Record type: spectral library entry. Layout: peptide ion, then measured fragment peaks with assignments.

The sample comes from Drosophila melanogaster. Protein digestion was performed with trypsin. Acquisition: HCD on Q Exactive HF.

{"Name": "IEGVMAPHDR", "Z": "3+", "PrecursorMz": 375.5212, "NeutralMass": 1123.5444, "peaks": [[86.097, 999, "immonium L/I"], [104.053, 466, "immonium M"], [416.261, 424], [531.289, 385], [244.093, 301], [524.257, 210, "y4"], [175.119, 195, "y1"], [201.123, 185], [229.118, 173], [129.102, 149], [303.178, 135], [260.106, 133], [726.337, 106, "y6"], [183.112, 97], [120.081, 95], [595.296, 87, "y5"], [215.138, 87, "a2"], [147.112, 86], [262.633, 85, "y4²⁺"], [149.074, 83], [358.107, 82], [173.128, 70], [227.066, 70], [232.139, 63], [157.133, 59], [458.271, 57], [84.045, 55, "immonium E-H2O"], [346.707, 54], [110.072, 52, "immonium H"], [172.108, 51], [243.079, 51], [260.196, 51], [619.304, 47], [226.082, 45], [288.138, 39, "int GVM"], [340.096, 38], [102.055, 37, "immonium E"], [187.071, 37], [388.255, 37], [427.205, 23, "y3"], [357.066, 23], [191.118, 22], [341.079, 22], [323.172, 22], [84.081, 22], [459.287, 22], [101.071, 21], [265.154, 21], [504.287, 20], [130.086, 20], [136.075, 20], [302.779, 20], [169.134, 20], [235.144, 19], [286.145, 18], [564.317, 18], [115.087, 17], [302.743, 17], [197.128, 17], [214.105, 17, "y3²⁺"], [298.150, 15, "y5²⁺"], [164.739, 15], [513.278, 14], [86.102, 14]]}
Estimated confidence: very strong

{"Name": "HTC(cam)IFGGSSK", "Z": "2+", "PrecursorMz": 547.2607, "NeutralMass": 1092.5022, "peaks": [[110.072, 999, "immonium H"], [120.081, 600, "immonium F"], [272.176, 473], [675.331, 455], [159.092, 392], [147.113, 380, "y1"], [129.103, 370, "y1-H2O"], [538.254, 352, "parent-H2O²⁺"], [219.959, 341], [793.352, 332], [529.236, 319], [84.082, 277, "immonium K-NH3"], [86.097, 247, "immonium L/I"], [239.113, 242, "b2"], [255.149, 218], [289.162, 218], [130.087, 209, "y1-NH3"], [664.305, 184], [235.107, 162], [263.104, 160], [956.454, 154, "y9"], [855.404, 149, "y8"], [183.150, 143], [582.289, 142, "y6"], [906.437, 139], [170.060, 123], [775.336, 122], [175.119, 117], [362.201, 113], [136.075, 109], [833.399, 109], [530.224, 108], [217.097, 107], [200.143, 103], [320.123, 101], [234.144, 100, "y2"], [435.220, 98, "y5"], [211.144, 95], [130.065, 93], [819.355, 91], [219.980, 89], [186.123, 89], [884.441, 89], [856.395, 87], [158.060, 86], [158.092, 84], [131.081, 83], [948.423, 82], [512.213, 78], [195.087, 76], [227.155, 73], [272.137, 73], [695.376, 70, "y7"], [618.348, 64], [159.077, 48], [283.144, 47], [418.205, 45], [907.427, 45], [211.119, 43, "a2"], [378.202, 41, "y4"], [132.081, 41], [375.167, 41, "int TC(cam)I"], [166.098, 39], [300.169, 39]]}
Estimated confidence: very strong